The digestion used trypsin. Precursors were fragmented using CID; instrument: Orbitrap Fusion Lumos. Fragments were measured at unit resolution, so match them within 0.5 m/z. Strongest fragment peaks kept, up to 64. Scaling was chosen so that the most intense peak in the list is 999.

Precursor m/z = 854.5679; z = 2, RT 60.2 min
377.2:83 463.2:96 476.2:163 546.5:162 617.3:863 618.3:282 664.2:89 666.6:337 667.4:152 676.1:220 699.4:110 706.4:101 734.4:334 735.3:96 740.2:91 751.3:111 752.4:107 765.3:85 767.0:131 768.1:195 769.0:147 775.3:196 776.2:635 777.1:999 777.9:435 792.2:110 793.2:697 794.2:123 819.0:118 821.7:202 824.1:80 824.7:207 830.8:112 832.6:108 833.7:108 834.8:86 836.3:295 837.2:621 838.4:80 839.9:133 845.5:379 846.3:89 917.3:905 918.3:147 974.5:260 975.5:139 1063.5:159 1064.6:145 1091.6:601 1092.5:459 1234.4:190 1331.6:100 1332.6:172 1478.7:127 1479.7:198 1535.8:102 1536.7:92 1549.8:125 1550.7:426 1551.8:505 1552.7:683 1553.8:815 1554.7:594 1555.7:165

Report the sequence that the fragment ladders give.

Neutral mass 1707.121 Da (precursor m/z 854.5679, 2+).

y ladder (C-terminus first), start = water + proton (19.018):
y2 463.2: +444.2 = a gap, perhaps K(+229.16) + S
y4 617.3: +154.1 = a gap, perhaps G + P
y5 974.5: +357.2 = K(+229.16)
y6 1331.6: +357.1 = K(+229.16)
Taking the last y ion from MH+ leaves 376.5 = F with the terminal +229.16

Starting from a proton (1.007), the b series reads from the N-terminus:
b1 377.2: +376.2 = F with the terminal +229.16
b2 734.4: +357.2 = K(+229.16)
b3 1091.6: +357.2 = K(+229.16)
b ion 1332.6: +241.0 = a gap, perhaps L/I + Q
Step from the final b ion to the whole peptide (MH+ - H2O): 357.5 = K(+229.16)

From b 1332.6, y 463.2 and the neutral mass: 86.7 = S

Putting the steps together: (tmt)-FK(tmt)K(tmt){154.1}SK(tmt). This is not a full sequence.

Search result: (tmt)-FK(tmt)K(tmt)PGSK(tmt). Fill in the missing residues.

Gap 154.1 -> PG (154.074)
Whole peptide: calculated 1707.122 Da, measured 1707.121.

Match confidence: 95%
Fragment assignments: b1 377.2; y2 463.2; y4 617.3; y4 isotope 618.3; y6 2+ 666.6; a2 706.4; b2 734.4; b2 isotope 735.3; precursor-H2O 2+ 845.5; y5 974.5; y5 isotope 975.5; a3 1063.5; b3 1091.6; b3 isotope 1092.5; y6 1331.6; b6 1332.6